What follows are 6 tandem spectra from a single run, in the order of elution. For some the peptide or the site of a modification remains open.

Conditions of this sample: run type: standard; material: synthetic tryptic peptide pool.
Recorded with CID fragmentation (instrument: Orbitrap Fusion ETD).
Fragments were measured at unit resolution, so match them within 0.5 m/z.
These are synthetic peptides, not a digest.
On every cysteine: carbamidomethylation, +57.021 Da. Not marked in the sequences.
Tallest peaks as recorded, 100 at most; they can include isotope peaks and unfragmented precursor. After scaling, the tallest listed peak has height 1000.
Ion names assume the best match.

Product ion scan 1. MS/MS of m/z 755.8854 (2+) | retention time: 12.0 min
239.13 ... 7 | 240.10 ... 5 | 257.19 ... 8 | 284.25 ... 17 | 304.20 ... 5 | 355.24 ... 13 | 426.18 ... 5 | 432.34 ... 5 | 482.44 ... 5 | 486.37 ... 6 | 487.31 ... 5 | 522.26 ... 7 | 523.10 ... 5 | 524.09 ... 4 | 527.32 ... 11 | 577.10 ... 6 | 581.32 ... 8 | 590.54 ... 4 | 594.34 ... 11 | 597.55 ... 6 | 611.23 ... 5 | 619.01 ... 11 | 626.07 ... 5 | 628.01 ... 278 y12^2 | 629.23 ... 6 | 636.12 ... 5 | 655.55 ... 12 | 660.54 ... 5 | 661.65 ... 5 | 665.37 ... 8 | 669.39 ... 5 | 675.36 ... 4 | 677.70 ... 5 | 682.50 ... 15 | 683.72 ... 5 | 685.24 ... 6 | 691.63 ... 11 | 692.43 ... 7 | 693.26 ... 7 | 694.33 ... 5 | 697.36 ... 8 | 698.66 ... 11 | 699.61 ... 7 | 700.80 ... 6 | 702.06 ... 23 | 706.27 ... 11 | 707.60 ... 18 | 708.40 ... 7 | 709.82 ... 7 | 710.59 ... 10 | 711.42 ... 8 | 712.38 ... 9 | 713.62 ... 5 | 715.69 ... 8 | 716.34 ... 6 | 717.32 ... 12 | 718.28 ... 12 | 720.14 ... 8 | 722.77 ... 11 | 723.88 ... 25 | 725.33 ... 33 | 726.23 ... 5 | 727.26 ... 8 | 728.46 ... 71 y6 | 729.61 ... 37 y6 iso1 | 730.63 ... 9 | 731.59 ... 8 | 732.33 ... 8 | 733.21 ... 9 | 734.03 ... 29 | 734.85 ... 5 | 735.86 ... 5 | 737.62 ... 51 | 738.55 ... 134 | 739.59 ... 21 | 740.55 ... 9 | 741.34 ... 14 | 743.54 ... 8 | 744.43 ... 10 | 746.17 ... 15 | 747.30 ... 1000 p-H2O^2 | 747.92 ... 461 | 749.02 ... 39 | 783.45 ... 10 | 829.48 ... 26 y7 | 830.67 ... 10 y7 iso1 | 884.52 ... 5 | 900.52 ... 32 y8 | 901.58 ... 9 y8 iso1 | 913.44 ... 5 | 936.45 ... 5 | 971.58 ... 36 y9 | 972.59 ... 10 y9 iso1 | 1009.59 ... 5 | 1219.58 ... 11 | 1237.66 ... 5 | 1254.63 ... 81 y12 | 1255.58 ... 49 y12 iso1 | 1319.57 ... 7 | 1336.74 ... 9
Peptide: QQPGEAATPQAKER
How sure: 0.90
Alternative assignments: none
Modified residues: none
Chemical formula: C62H103N21O23
Neutral mass: 1509.756 Da

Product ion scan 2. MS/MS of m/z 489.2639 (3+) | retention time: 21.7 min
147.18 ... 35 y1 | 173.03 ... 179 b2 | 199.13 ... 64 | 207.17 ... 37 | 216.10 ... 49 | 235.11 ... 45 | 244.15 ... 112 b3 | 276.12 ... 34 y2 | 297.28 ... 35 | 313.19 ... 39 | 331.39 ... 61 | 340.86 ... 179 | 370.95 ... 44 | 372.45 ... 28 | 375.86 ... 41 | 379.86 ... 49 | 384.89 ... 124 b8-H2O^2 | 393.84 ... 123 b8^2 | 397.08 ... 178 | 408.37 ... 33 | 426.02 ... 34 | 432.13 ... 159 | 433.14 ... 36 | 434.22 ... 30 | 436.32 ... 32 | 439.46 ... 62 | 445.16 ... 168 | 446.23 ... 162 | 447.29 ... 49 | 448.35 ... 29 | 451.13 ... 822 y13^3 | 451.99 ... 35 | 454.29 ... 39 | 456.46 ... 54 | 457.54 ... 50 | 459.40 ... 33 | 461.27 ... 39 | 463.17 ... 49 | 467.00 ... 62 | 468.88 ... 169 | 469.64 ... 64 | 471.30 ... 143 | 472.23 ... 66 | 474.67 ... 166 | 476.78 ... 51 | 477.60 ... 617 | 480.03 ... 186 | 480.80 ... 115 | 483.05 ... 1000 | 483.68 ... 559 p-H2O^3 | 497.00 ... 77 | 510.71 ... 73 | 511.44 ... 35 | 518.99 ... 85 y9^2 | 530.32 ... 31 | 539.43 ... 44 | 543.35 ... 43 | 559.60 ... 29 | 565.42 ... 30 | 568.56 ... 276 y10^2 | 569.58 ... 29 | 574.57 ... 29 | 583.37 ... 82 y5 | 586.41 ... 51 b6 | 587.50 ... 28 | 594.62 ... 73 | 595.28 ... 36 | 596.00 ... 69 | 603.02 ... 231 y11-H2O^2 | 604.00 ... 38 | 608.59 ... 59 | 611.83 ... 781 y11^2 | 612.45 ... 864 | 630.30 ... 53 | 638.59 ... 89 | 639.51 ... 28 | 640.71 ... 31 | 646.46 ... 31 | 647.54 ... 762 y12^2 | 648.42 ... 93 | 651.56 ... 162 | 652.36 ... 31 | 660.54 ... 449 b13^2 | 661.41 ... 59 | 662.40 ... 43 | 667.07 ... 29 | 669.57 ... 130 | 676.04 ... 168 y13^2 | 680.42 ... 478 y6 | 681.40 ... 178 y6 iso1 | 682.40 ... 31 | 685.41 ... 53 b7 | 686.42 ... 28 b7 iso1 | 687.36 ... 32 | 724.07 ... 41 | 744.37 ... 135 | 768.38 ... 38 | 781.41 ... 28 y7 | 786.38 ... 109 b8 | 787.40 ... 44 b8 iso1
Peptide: DGASVRVTPHGLEK
How sure: 0.99
Alternative assignments: none
Modified residues: none
Chemical formula: C62H104N20O21
Neutral mass: 1464.770 Da

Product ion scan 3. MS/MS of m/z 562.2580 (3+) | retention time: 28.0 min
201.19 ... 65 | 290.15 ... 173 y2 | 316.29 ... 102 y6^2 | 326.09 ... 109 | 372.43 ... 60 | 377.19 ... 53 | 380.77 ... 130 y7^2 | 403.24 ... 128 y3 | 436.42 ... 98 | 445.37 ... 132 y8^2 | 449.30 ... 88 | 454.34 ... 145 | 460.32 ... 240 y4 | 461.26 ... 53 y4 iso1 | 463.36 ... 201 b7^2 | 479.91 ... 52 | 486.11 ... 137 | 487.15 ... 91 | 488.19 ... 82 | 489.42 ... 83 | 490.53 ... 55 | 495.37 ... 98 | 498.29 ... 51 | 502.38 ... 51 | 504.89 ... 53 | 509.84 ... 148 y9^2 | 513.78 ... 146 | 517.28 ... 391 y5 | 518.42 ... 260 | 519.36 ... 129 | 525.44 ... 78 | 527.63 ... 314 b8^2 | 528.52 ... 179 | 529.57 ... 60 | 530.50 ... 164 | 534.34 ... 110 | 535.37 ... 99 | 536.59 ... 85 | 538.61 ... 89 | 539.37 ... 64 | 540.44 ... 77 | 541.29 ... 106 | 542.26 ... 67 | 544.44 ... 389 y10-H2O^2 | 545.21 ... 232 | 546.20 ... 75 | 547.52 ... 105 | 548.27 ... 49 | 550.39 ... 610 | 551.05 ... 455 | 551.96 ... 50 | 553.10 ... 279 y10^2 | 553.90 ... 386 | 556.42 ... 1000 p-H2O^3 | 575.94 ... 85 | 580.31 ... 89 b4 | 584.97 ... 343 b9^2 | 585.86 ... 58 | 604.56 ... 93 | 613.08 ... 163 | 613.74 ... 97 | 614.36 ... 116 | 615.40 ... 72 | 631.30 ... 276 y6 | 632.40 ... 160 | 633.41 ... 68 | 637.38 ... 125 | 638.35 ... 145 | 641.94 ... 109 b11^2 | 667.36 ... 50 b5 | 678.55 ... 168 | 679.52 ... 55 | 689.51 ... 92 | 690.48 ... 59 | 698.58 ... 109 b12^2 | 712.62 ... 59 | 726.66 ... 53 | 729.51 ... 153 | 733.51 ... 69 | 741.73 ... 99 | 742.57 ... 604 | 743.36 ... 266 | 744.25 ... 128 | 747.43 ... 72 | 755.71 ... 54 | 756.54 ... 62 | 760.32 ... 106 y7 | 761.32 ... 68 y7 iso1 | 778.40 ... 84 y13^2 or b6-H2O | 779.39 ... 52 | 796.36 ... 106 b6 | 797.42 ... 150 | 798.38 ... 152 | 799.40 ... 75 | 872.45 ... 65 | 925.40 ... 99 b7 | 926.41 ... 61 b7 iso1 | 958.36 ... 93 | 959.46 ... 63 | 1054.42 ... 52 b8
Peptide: ERFFSEEENGGIDR
How sure: 0.99
Alternative assignments: none
Modified residues: none
Chemical formula: C71H105N21O27
Neutral mass: 1683.752 Da

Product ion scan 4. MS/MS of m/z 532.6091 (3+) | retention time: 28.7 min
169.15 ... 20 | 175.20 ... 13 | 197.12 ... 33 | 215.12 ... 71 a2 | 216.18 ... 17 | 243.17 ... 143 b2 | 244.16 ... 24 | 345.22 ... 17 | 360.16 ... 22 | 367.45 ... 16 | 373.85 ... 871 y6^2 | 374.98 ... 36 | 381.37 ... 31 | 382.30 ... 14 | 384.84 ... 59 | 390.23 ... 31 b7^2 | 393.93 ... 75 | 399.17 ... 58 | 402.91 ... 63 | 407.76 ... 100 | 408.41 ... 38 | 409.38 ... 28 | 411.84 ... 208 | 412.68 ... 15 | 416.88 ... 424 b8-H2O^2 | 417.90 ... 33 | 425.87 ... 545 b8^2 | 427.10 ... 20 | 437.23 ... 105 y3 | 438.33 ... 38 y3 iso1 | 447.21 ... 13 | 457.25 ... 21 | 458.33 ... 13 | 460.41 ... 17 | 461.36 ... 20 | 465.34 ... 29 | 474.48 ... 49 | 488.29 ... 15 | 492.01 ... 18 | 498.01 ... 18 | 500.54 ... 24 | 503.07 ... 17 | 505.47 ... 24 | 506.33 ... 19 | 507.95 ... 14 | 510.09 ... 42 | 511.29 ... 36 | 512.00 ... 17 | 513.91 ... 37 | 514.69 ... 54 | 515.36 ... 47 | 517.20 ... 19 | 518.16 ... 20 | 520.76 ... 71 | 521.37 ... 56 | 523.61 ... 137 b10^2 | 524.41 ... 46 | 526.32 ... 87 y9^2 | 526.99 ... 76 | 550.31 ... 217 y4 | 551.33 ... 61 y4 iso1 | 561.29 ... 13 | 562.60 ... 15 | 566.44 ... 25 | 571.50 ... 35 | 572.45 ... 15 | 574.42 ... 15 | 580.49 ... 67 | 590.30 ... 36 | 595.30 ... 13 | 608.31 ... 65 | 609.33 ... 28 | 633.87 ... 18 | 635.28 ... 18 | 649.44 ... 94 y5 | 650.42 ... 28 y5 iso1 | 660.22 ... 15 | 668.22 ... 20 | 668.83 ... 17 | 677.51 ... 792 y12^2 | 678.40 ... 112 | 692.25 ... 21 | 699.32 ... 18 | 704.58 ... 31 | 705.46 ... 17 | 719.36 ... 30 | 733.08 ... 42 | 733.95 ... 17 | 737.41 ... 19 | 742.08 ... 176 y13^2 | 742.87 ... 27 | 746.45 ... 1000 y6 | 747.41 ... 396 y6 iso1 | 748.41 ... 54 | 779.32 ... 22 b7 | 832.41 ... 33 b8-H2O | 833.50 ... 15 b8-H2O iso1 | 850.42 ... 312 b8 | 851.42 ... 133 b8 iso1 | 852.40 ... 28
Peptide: IESKSM[Oxidation]SAPVIFDR
How sure: 0.99
Alternative assignments: none
Modified residues: oxidation on M6
Chemical formula: C69H114N18O23S
Neutral mass: 1594.805 Da

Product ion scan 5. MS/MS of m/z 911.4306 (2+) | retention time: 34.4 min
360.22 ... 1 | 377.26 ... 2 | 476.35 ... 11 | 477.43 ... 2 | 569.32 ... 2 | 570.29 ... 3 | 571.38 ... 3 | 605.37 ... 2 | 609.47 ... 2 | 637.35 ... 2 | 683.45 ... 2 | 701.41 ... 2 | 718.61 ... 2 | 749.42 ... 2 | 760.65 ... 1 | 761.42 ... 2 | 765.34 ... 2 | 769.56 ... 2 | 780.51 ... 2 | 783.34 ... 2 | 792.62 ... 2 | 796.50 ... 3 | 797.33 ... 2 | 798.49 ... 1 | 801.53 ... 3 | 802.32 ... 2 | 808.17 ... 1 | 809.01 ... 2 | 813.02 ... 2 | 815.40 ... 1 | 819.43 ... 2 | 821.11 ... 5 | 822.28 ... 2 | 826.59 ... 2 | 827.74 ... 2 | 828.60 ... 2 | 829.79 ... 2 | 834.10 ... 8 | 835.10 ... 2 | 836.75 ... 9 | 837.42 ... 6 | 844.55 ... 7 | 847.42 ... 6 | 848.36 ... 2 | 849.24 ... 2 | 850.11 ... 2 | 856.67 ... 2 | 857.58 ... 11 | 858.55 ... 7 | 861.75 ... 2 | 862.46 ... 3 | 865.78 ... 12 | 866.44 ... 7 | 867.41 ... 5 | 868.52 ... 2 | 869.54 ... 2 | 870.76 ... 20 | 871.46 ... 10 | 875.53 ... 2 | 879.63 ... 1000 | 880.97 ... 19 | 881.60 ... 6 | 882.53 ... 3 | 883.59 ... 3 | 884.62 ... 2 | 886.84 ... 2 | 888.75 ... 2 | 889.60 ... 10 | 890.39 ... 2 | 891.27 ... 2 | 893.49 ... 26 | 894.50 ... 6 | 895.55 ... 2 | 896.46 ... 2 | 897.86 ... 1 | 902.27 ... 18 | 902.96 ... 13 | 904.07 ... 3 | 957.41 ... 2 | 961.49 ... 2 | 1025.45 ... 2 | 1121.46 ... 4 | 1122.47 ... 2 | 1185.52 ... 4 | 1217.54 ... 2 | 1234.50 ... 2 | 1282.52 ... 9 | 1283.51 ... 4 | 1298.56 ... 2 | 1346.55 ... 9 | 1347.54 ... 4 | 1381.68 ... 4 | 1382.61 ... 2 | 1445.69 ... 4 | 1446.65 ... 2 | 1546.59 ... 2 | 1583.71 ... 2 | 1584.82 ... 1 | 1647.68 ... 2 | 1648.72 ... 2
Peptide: YGRFLCCM[Oxidation]LETVTR
How sure: 0.60
Alternative assignments: none
Neutral mass: 1820.847 Da

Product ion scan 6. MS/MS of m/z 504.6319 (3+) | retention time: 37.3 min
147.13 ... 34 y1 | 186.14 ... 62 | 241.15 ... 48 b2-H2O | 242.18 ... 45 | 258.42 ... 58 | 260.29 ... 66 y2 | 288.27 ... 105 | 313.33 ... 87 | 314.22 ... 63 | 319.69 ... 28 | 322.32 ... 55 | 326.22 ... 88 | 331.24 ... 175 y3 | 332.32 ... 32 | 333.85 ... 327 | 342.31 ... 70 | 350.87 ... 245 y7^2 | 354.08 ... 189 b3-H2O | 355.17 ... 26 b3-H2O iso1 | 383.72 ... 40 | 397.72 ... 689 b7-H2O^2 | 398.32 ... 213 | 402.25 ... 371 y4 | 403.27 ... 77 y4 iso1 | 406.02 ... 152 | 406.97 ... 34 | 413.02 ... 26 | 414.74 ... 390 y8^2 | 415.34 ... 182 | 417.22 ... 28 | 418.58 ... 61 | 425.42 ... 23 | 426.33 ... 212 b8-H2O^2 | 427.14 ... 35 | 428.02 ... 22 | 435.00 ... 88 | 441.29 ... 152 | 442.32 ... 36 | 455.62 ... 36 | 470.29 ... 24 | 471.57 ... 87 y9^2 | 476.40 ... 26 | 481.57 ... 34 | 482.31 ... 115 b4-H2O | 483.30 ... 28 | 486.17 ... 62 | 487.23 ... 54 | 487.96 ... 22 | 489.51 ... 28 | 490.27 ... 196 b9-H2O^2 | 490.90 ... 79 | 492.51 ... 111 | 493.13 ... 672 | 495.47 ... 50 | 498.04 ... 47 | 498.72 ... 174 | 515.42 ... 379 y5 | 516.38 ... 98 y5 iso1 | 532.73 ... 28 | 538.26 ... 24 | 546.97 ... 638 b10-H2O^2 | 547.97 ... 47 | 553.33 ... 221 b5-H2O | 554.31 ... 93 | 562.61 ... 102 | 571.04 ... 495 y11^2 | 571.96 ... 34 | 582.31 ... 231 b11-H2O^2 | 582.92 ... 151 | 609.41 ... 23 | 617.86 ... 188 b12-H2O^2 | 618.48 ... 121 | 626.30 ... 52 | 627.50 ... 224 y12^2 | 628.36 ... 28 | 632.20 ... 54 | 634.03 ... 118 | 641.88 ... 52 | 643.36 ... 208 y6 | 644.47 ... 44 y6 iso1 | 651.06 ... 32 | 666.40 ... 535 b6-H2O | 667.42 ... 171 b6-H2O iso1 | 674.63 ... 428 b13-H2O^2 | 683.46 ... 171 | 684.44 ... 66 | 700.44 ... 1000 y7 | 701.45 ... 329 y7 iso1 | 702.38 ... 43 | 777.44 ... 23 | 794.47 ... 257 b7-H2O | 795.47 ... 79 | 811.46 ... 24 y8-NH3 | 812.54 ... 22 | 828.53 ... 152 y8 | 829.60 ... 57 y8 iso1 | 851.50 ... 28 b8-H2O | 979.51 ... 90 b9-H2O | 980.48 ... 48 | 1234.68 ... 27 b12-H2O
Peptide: EEIKALQGQLAALK
How sure: 0.99
Alternative assignments: none
Modified residues: none
Chemical formula: C67H118N18O21
Neutral mass: 1510.874 Da